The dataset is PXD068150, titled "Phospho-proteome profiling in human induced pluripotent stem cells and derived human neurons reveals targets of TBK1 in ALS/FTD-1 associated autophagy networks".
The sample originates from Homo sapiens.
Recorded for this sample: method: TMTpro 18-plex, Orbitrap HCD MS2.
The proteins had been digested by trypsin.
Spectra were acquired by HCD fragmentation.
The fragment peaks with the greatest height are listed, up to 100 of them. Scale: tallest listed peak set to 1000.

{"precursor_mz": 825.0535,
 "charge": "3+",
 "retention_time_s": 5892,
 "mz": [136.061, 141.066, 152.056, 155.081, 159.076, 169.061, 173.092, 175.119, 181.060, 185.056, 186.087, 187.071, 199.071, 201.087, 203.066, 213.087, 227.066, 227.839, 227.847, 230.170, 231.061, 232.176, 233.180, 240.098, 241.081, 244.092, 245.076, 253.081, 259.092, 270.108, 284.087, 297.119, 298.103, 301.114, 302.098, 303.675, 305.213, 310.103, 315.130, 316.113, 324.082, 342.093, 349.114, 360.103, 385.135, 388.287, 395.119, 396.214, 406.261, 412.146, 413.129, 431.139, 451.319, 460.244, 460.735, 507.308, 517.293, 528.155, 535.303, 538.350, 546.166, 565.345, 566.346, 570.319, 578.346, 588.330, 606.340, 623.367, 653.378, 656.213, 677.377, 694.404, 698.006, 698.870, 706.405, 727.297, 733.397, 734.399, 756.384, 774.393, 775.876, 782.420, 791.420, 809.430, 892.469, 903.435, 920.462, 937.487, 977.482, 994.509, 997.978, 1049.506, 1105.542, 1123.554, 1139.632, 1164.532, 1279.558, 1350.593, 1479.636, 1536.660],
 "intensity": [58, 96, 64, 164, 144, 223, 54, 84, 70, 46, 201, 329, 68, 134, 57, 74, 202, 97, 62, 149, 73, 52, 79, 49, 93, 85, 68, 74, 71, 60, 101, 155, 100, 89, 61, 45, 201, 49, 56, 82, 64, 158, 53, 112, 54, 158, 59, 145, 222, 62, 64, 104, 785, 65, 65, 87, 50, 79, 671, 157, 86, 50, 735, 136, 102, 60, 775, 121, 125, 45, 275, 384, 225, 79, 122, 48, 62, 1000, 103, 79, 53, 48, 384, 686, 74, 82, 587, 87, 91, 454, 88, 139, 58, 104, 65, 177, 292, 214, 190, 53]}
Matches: {"[+304.2071]-TEAQGEEDDAEGQDQDK[+304.2071]": "99%"}
Modifications: a TMTpro tag on the N-terminus and a TMTpro tag on K17; Precursor error: +0.1 ppm; Share of listed intensity explained: 77%; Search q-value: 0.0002; Observed mass: 2472.139 Da; Order taken from the database: none
Ion assignments:
  451.319 y1
  566.346 y2
  694.404 y3
  809.430 y4
  937.487 y5
  994.509 y6
  1123.554 y7
  406.261 b1
  535.303 b2
  606.340 b3
  734.399 b4
  791.420 b5
  920.462 b6
  1049.506 b7
  1164.532 b8
  1279.558 b9
  1350.593 b10
  1479.636 b11
  1536.660 b12
  677.377 y3-NH3
  396.214 y4-H2O 2+
  460.244 y5-H2O 2+
  460.735 y5-NH3 2+
  977.482 y6-NH3
  1105.542 y7-H2O
  517.293 b2-H2O
  588.330 b3-H2O
  774.393 b5-NH3
  903.435 b6-NH3
  507.308 a2
  578.346 a3
  706.405 a4
  892.469 a6
  159.076 int(GE-CO)
  169.061 int(GE-H2O)
  173.092 int(EA-CO)
  186.087 int(QG)
  187.071 int(GE)
  201.087 int(EA)
  203.066 int(DD-CO)
  227.066 int(ED-H2O)
  231.061 int(DD)
  241.081 int(EE-H2O)
  244.092 int(QD)
  245.076 int(ED)
  259.092 int(EE)
  297.119 int(QGE-H2O)
  298.103 int(GEE-H2O)
  301.114 int(GQD)
  302.098 int(DDA)
  315.130 int(QGE)
  316.113 int(GEE)
  342.093 int(EDD-H2O)
  360.103 int(EDD)
  431.139 int(GEED)
  305.213 intact tag